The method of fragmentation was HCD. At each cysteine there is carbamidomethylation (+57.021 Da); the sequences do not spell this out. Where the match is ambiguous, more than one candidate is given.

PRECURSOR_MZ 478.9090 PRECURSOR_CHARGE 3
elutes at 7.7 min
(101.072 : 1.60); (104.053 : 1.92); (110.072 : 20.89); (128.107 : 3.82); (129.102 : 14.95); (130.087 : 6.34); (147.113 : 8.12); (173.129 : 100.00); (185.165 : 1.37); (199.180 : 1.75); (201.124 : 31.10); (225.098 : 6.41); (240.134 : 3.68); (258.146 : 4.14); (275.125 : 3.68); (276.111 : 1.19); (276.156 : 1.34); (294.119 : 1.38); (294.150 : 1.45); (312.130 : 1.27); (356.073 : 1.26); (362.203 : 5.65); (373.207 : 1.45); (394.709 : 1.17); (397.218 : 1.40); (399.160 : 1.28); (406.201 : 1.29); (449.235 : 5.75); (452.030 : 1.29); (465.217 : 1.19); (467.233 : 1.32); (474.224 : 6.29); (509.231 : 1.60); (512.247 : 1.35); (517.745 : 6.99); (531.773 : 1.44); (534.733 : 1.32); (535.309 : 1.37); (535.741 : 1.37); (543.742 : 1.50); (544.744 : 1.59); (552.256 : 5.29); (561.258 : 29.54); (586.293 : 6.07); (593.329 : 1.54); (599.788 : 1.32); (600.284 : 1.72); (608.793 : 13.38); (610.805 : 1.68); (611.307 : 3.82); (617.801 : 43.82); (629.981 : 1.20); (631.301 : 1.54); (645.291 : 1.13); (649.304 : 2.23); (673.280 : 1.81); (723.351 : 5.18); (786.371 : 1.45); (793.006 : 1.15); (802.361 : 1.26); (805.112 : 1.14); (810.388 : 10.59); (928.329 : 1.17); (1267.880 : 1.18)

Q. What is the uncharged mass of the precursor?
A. 1433.705 Da = 3 × (m/z − 1.00728).

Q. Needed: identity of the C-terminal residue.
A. K (lysine).

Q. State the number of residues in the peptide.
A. Its length is 13 residues.

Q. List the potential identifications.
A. SLLSSHSHHSSQK
Match confidence: almost certain, 99%

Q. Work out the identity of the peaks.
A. 173.129 a2; 617.801 y11^2; 201.124 b2; 561.258 y10^2; 110.072 Imm-H; 129.102 y1-H2O; 608.793 y11-H2O^2; 810.388 y7; 147.113 y1; 517.745 y9^2; 225.098 int(SH); 130.087 y1-NH3; 474.224 y8^2; 586.293 y5; 449.235 y4; 362.203 y3; 552.256 y10-H2O^2; 723.351 y6; 258.146 y2-NH3; 275.125 int(HH); 509.231 y9-NH3^2; 101.072 Imm-Q; 294.119 int(SSH-H2O); 399.160 int(SSHS); 312.130 int(SSH); 465.217 y8-H2O^2

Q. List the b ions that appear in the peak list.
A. b2.

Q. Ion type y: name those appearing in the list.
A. y1, y3, y4, y5, y6, y7, y8, y9, y10 and y11.

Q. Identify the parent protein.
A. Zinc finger protein 462 (ZNF462, Q96JM2), residues 2119 to 2131.

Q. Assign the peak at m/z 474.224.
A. Ion y8^2 is the peak at m/z 474.224: the last 8 residues (HSHHSSQK), charge 2+.